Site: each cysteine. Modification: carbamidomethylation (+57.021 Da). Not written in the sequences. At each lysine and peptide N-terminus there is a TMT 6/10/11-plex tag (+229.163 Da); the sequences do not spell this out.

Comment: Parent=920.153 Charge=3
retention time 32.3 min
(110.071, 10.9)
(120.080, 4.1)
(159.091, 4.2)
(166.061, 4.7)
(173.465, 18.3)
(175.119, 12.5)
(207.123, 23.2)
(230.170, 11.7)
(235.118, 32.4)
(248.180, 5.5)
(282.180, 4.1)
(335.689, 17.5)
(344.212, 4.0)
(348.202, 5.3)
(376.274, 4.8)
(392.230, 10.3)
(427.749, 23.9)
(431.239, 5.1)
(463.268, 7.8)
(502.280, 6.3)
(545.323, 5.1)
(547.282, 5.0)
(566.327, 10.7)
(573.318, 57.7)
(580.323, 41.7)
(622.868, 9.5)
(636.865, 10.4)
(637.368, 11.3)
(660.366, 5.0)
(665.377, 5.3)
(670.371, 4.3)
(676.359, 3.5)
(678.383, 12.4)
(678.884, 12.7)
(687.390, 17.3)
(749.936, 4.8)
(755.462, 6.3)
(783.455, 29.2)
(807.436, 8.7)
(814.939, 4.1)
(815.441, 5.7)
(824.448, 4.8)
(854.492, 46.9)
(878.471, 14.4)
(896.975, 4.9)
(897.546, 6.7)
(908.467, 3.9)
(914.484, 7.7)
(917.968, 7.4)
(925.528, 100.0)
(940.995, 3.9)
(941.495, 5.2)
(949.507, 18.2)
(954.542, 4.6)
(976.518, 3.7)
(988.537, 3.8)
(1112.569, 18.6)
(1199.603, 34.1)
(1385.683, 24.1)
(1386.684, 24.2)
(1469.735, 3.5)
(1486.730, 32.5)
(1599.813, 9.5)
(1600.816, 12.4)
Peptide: NTGAPIAAPHLTWSYAAFITAAER
P(correct): 99%
Modified residues: only the fixed ones
Calculated mass: 2757.4441 Da
Bond coverage: 18 of 23
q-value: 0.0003
Source protein: Glucoamylase (CTHT_0002240, G0RZA2)
Residues: 476-499
Organism: Chaetomium thermophilum
Precursor neutral mass: 2757.437 Da
Ion assignments: imm. H (110.07), imm. F (120.08), imm. W (159.09), y1 (175.12), PH-CO internal (207.12), intact tag (230.17), PH internal (235.12), API internal (282.18), b1 (344.21), PHL internal (348.20), b3 (502.28), a4 (545.32), y5 (547.28), b4 (573.32), b10++ (580.32), b11++ (636.87), b11++ iso1 (637.37), y6 (660.37), b5 (670.37), b12-H2O++ (678.38), b12-H2O++ iso1 (678.88), b12++ (687.39), a6 (755.46), b6 (783.46), y7 (807.44), b14-H2O++ (814.94), b14-H2O++ iso1 (815.44), b7 (854.49), y8 (878.47), y16-H2O++ (908.47), p-NH3+++ (914.48), b8 (925.53), b16++ (941.00), b16++ iso1 (941.50), y9 (949.51), b17++ (976.52), y10 (1112.57), y11 (1199.60), y12 (1385.68), y12 iso1 (1386.68), y13 (1486.73), y14 (1599.81), y14 iso1 (1600.82)

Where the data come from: Sampled organism(s): Thermochaetoides thermophila. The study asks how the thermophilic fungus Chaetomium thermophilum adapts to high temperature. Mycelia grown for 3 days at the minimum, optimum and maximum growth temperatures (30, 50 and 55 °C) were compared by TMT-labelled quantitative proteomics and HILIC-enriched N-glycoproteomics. Sample conditions: strain: CGMCC 3.17990; material: mycelium; medium: CCM medium; time: 3 days growth; temperature: 30, 50 and 55 °C mixed in one TMT set; fraction: 6. The digest was prepared with trypsin. Recorded with HCD fragmentation (instrument: Q Exactive Plus).